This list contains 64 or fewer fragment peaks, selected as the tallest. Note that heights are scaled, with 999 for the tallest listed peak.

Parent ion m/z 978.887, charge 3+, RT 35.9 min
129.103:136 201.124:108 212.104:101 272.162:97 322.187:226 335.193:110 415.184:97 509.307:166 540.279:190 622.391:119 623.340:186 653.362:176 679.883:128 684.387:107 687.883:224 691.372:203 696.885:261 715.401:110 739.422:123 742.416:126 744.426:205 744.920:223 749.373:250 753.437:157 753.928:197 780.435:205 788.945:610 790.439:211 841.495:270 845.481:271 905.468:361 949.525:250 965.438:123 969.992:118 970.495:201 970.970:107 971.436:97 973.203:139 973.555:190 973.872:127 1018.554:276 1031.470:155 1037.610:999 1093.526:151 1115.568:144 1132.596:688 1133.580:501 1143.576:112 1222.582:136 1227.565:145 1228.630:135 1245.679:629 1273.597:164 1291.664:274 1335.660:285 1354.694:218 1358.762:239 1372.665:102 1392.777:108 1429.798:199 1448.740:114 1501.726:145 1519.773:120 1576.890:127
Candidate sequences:
1. LSSNAIRVPVPNGSLAILNLDVNNKTSK - 0.99
Modifications: none | Elemental formula: C127H220N38O41 | Calculated mass: 2933.6298 Da | Explained intensity: 63% | Bonds covered: 15 of 27 | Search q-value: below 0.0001 | Source protein: Glyceraldehyde-3-phosphate dehydrogenase, type I (Celly_0009, F0REQ2) | Location: 367-394 | Organism: Cellulophaga lytica | Neutral mass: 2933.639 Da | Stretches of unproven order: L1-S2, S3-R7, P9-V10, P11-G13, N23-K25, T26-K28
Fragment ions:
* 1037.610 = b10
* 1132.596 = y10
* 1245.679 = y11
* 788.945 = b16++
* 905.468 = y8
* 1018.554 = y9
* 845.481 = b17++
* 841.495 = b8
* 696.885 = b14++
* 949.525 = y18++
* 1358.762 = y12
* 687.883 = b14-H2O++
* 744.920 = b15-NH3++
* 790.439 = y7
* 780.435 = b16-NH3++
* 744.426 = b15-H2O++
* 691.372 = y6
* 1429.798 = y13
* 540.279 = internal PNGSLA
* 623.340 = y11++
* 653.362 = b13++
* 753.437 = b15++
* 1115.568 = y10-NH3
* 973.203 = precursor-NH3+++
* 129.103 = y1-H2O
* 679.883 = y12++
* 1576.890 = b16
* 742.416 = b7
* 335.193 = y3
* 715.401 = y13++
* 201.124 = b2
* 1392.777 = b14
* 212.104 = internal PN
* 272.162 = internal SLA
Apparently also in the isolation window: GPIVAAILEKDNAVEDFR (2+, m/z 979.03): y2 322.187, b6 509.307, b7 622.391, y8 965.438, y9 1093.526, y11 1335.660, y12 1448.740, y13 1519.773

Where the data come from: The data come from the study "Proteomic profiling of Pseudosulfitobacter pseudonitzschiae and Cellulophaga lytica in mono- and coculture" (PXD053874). Species in the dataset: Cellulophaga lytica and Pseudosulfitobacter pseudonitzschiae. Conditions of this sample: material: cells from agar colonies; medium: RMAR agar (1.2% agar). Proteolysis: trypsin. Instrument = Orbitrap Exploris 480; fragmentation = HCD.